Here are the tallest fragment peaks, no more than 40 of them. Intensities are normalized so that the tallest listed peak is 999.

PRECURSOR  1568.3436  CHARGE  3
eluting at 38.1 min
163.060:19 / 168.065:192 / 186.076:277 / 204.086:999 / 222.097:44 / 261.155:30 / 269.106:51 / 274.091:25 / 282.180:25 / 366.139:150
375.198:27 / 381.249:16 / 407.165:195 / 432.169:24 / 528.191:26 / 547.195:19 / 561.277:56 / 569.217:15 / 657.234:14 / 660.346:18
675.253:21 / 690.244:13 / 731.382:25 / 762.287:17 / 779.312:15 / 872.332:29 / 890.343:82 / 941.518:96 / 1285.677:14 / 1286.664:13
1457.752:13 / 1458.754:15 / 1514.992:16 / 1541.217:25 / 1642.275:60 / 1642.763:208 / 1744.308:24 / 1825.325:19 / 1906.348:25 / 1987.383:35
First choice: unassigned
Precursor neutral mass: 4702.009 Da

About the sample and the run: Proteins were cut into peptides with trypsin. Fragmentation used: HCD.